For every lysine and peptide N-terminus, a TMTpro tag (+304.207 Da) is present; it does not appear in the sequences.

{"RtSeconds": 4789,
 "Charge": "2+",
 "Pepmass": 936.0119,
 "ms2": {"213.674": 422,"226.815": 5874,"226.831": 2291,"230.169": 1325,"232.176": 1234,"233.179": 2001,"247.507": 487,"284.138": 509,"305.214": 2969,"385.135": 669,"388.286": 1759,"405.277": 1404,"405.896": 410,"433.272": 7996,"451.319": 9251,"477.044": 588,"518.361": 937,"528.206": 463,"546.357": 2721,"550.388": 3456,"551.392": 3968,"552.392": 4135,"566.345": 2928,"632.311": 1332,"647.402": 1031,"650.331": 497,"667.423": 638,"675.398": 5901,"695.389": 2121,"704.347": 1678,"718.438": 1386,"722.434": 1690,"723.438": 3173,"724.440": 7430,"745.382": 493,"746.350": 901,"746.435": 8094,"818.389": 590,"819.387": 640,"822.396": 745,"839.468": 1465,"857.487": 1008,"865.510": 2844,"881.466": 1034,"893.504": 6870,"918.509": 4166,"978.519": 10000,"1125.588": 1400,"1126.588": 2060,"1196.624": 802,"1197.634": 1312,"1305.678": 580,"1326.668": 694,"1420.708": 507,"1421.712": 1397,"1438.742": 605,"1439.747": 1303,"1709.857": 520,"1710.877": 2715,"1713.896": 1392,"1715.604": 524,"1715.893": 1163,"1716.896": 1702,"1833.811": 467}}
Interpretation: QIEAFPWEDK
Confidence: 99%
Elemental formula: C75[13C]14H133N15[15N]4O24 | Calculated monoisotopic mass: 1870.0122 Da | Bonds covered: 9 of 9 | Species: Bdellovibrio bacteriovorus | Residues whose order the peaks leave open: none
Ions assigned: 284.138 = internal-PW; 305.214 = intact tag; 405.277 = a1; 433.272 = b1; 451.319 = y1; 518.361 = a2; 528.206 = internal-PWED; 546.357 = b2; 566.345 = y2; 647.402 = a3; 675.398 = b3; 695.389 = y3; 718.438 = a4; 746.435 = b4; 865.510 = a5; 881.466 = y4; 893.504 = b5; 978.519 = y5; 1125.588 = y6; 1196.624 = y7; 1305.678 = b8; 1420.708 = b9; 1438.742 = y9

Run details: This sample is of Bdellovibrio bacteriovorus HD100 origin. Experimental condition: strain: HD100 and K-12 MG1655; material: cell pellet; genotype: wild type; medium: Ca/HEPES buffer. The digest was prepared with trypsin. Instrument: Orbitrap Fusion Lumos.